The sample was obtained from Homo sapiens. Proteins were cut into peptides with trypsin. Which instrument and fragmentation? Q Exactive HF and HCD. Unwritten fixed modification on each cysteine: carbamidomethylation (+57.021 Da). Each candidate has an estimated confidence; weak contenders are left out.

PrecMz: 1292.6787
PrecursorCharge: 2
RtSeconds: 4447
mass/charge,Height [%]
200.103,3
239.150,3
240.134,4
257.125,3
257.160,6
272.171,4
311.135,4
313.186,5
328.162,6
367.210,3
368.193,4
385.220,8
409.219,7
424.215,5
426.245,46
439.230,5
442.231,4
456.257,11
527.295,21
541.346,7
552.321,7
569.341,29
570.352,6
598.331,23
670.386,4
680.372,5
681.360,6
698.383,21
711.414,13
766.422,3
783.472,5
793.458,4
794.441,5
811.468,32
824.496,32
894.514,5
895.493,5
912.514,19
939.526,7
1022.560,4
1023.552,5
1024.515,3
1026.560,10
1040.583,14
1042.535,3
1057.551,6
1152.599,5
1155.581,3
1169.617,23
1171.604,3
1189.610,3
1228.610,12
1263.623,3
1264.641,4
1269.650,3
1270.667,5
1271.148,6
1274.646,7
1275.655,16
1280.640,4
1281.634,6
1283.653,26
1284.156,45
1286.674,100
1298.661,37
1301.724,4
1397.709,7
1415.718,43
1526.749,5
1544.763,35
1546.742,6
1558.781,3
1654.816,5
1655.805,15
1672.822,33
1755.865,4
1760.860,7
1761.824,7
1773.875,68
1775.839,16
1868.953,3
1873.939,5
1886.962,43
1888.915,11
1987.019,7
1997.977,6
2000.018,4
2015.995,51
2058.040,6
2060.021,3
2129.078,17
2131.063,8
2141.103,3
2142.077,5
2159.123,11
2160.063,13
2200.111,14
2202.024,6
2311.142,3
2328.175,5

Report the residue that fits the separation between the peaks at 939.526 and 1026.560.
The gap amounts to 87.034; the matching residue is serine (S) at residue mass 87.032.

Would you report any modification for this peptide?
None.

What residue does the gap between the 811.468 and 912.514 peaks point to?
With a residue mass of 101.048, threonine (T) matches the gap of 101.046.

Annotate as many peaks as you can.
{"272.171": "y2 +PR", "426.245": "y4 +PG", "527.295": "y5 +T", "598.331": "y6 +A", "711.414": "y7 +I", "824.496": "y8 +I", "939.526": "y9 +D", "1026.560": "y10 +S", "1286.674": "y12 +PY", "1415.718": "y13 +E", "1544.763": "y14 +E", "1672.822": "y15 +Q", "1773.875": "y16 +T", "1886.962": "y17 +L", "2015.995": "y18 +E", "2129.078": "y19 +I", "2200.111": "y20 +A", "2328.175": "y21 +Q", "1228.610": "y22(2+) +Q", "257.160": "b2 +KQ", "385.220": "b3 +Q", "456.257": "b4 +A", "569.341": "b5 +I", "698.383": "b6 +E", "811.468": "b7 +L", "912.514": "b8 +T", "1040.583": "b9 +Q", "1169.617": "b10 +E", "1298.661": "b11 +E", "1558.781": "b13 +PY", "1987.019": "b17", "2058.040": "b18 +A", "409.219": "y4-NH3", "1171.604": "y11-H2O", "1269.650": "y12-NH3", "1397.709": "y13-H2O", "1526.749": "y14-H2O", "1654.816": "y15-H2O", "1655.805": "y15-NH3", "1755.865": "y16-H2O", "1868.953": "y17-H2O", "1997.977": "y18-H2O", "2311.142": "y21-NH3", "1155.581": "y21-H2O(2+)", "239.150": "b2-H2O", "240.134": "b2-NH3", "367.210": "b3-H2O", "368.193": "b3-NH3", "439.230": "b4-NH3", "680.372": "b6-H2O", "681.360": "b6-NH3", "793.458": "b7-H2O", "794.441": "b7-NH3", "895.493": "b8-NH3", "1022.560": "b9-H2O", "1023.552": "b9-NH3", "1152.599": "b10-NH3", "1280.640": "b11-H2O", "1281.634": "b11-NH3", "2142.077": "b19-NH3", "541.346": "a5", "670.386": "a6", "783.472": "a7", "1270.667": "a11", "1283.653": "parent-H2O(2+)", "1284.156": "parent-NH3(2+)", "200.103": "int(QA)", "257.125": "int(QQ)", "313.186": "int(QAI)", "328.162": "int(QQA)", "442.231": "int(QAIE)"}

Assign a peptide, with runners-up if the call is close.
KQQAIELTQEEPYSDIIATPGPR, high

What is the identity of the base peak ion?
The annotation at m/z 1286.674 is y12, which stands for the last 12 residues (PYSDIIATPGPR), charge 1+.

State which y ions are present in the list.
y2, y4, y5, y6, y7, y8, y9, y10, y12, y13, y14, y15, y16, y17, y18, y19, y20, y21 and y22.

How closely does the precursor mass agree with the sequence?
That is an error of +9.6 ppm, since the calculated m/z is 1292.6663.